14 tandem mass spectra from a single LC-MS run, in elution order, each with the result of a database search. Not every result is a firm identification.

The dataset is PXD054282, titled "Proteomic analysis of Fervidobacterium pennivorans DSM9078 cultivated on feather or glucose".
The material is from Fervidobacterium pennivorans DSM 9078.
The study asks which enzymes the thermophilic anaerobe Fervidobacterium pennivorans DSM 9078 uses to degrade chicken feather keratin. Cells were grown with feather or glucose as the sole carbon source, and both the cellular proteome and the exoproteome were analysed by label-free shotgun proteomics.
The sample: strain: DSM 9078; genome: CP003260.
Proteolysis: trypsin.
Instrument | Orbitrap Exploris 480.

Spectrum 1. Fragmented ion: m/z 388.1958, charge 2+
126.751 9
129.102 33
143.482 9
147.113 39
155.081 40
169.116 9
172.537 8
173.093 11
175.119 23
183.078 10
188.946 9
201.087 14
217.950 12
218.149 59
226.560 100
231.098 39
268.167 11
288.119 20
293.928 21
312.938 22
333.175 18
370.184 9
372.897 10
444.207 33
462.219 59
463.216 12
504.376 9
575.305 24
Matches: {"EAIEDAK": "95%"}
Molecular formula: C32H54N8O14
Error: +1.4 ppm
Protein's organism: Fervidobacterium pennivorans
Interpreted peaks: y(1)-H2O = 129.102; y(1) = 147.113; a(2) = 173.093; b(2)-H2O = 183.078; b(2) = 201.087; y(2) = 218.149; y(3) = 333.175; y(4)-H2O = 444.207; y(4) = 462.219; y(5) = 575.305

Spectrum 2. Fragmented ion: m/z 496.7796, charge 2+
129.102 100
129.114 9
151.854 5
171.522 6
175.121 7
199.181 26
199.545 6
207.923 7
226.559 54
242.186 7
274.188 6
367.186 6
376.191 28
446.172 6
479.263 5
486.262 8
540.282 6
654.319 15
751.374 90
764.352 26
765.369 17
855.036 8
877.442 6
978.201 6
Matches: unknown

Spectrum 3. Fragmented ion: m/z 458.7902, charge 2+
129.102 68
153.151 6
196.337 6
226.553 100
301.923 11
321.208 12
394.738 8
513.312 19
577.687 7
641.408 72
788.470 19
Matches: {"KFPQLRK": "65%"}
Interpreted peaks: y(1)-H2O = 129.102; y(5)²⁺ = 321.208; y(6)²⁺ = 394.738; y(5) = 641.408; y(6) = 788.470

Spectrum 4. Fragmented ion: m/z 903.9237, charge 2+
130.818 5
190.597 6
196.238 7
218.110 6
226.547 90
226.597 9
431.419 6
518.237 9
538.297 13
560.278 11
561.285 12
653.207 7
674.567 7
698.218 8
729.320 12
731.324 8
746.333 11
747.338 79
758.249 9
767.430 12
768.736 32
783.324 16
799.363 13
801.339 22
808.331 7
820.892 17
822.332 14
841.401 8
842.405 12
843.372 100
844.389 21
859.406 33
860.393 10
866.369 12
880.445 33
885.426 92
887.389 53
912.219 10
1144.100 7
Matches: unknown

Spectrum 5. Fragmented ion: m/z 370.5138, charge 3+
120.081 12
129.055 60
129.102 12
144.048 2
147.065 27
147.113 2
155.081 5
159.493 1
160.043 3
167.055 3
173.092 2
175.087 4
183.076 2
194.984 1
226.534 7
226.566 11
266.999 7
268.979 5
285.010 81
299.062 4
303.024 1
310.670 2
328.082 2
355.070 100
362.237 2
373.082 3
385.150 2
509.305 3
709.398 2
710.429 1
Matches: unknown

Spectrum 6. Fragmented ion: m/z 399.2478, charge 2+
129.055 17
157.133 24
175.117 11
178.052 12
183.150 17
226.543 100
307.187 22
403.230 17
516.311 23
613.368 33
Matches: {"AIPIVER": "90%"}
Molecular formula: C36H64N10O10
Error: +0.4 ppm
Protein's organism: Fervidobacterium pennivorans
Interpreted peaks: a(2) = 157.133; y(1) = 175.117; y(5)²⁺ = 307.187; y(3) = 403.230; y(4) = 516.311; y(5) = 613.368

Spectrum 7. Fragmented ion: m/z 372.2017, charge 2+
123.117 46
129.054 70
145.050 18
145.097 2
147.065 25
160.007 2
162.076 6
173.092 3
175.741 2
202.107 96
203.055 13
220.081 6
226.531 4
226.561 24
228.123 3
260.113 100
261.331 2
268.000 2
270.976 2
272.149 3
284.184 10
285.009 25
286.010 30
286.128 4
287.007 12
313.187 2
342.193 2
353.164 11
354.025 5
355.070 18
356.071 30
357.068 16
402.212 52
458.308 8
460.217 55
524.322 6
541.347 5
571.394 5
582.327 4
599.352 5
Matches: unidentified

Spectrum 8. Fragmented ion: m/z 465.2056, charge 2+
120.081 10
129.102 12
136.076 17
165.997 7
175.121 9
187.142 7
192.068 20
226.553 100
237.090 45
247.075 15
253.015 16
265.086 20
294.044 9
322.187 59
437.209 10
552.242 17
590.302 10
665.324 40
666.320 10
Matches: no reliable match

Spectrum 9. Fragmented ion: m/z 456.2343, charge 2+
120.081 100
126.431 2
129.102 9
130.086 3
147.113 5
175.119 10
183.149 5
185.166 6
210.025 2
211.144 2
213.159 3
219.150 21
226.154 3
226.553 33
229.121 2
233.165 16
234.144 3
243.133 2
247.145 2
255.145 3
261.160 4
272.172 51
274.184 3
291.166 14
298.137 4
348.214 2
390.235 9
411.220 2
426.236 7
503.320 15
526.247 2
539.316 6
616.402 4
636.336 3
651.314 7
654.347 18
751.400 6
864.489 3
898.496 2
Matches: none found
Several fragments fit a peptide of similar m/z: KPEAIDPILVGSK, charge 3, m/z 456.27; its peaks: y(1) = 147.113; b(2) = 226.154; y(2) = 234.144; y(3) = 291.166; y(4) = 390.235; b(4) = 426.236; y(5) = 503.320; b(5) = 539.316; y(6) = 616.402; b(6) = 654.347; b(7) = 751.400

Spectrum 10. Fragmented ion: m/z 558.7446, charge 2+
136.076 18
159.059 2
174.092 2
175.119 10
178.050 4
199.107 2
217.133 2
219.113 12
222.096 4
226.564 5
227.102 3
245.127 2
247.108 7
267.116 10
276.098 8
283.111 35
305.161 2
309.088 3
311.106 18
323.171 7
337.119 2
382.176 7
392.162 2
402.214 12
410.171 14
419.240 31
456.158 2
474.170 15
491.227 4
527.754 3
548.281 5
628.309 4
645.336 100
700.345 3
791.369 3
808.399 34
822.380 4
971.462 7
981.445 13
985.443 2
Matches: unknown

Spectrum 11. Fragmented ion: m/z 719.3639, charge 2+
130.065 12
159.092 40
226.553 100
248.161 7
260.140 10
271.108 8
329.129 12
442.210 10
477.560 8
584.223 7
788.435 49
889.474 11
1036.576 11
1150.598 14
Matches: {"WTNFTPAC[Carbamidomethyl]IVTK": "90%"}
Molecular formula: C66H100N16O18S
Error: +0.7 ppm
Protein's organism: Fervidobacterium pennivorans
Interpreted peaks: immonium W = 159.092; y(2) = 248.161; a(2) = 260.140; int PAC[Carbamidomethyl] = 329.129; int PAC[Carbamidomethyl]I = 442.210; y(7) = 788.435; y(8) = 889.474; y(10) = 1150.598

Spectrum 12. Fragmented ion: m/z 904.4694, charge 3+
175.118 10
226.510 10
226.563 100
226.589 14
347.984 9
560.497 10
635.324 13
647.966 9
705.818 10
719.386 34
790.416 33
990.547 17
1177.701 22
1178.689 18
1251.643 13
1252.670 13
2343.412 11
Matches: {"IYNAQVFQTAGAPVNFSLAGPYQVR": "60%"}
Interpreted peaks: y(1) = 175.118; y(6) = 719.386; y(7) = 790.416; y(9) = 990.547; y(11) = 1251.643

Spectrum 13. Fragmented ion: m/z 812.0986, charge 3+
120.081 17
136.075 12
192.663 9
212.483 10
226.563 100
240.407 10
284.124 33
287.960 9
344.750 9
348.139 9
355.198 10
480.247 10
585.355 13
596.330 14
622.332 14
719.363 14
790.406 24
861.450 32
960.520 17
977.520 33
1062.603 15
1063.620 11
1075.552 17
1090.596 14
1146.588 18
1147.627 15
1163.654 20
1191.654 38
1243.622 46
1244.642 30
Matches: {"ARPFLFSTGLTPADVAAC[Carbamidomethyl]LEAVK": "90%"}
Molecular formula: C110H176N28O32S
Error: +0.6 ppm
Protein's organism: Fervidobacterium pennivorans
Interpreted peaks: immonium F = 120.081; int PAD = 284.124; b(5) = 585.355; b(11)²⁺ = 596.330; y(12)²⁺ = 622.332; y(6) = 719.363; y(7) = 790.406; y(8) = 861.450; y(9) = 960.520; b(9) = 977.520; a(10) = 1062.603; y(10) = 1075.552; b(10) = 1090.596; y(11) = 1146.588; a(11) = 1163.654; b(11) = 1191.654; y(12) = 1243.622

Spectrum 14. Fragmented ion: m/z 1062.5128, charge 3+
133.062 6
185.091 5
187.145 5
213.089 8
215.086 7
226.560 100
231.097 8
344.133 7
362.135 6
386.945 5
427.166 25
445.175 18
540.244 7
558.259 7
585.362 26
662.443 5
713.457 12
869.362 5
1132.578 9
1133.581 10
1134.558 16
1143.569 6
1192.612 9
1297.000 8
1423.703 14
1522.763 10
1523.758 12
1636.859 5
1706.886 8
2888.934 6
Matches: {"ETMTIYYDTLM[Oxidation]TAIVC[Carbamidomethyl]SNYWKPIVEK": "90%"}
Molecular formula: C144H221N31O44S3
Error: -0.2 ppm
Protein's organism: Fervidobacterium pennivorans
Interpreted peaks: b(2)-H2O = 213.089; b(2) = 231.097; b(3)-H2O = 344.133; b(3) = 362.135; b(4)-H2O = 445.175; b(5)-H2O = 558.259; y(5) = 585.362; y(6) = 713.457; y(19)-H2O²⁺ = 1133.581; y(11) = 1423.703; y(12) = 1522.763; y(12) M+1 = 1523.758; y(14) = 1706.886